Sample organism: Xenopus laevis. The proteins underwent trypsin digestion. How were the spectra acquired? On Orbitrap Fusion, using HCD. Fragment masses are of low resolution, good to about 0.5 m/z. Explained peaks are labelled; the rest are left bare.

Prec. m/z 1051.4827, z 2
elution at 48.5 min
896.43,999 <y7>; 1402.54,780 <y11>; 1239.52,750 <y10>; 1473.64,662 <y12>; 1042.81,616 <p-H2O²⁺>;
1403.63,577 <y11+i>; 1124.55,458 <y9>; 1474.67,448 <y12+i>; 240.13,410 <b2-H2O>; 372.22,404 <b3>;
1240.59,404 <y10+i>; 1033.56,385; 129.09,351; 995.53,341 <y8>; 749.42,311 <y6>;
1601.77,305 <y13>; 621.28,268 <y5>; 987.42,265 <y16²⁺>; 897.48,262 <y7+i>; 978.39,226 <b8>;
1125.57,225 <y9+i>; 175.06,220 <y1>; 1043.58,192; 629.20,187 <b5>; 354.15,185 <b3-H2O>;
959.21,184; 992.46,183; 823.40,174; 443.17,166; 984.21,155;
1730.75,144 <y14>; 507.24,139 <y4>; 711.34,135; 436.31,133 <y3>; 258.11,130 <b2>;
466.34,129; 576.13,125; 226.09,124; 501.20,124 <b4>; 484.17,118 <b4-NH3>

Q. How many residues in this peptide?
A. It has 17 residues.

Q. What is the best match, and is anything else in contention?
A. EKNEQAYDEVFQNANFR [99%]

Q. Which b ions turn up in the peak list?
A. b2, b3, b4, b5 and b8.

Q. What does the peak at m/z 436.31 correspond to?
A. The m/z 436.31 peak is y3, meaning the last 3 residues (NFR), charge 1+.

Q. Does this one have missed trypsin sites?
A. 1 (after K2).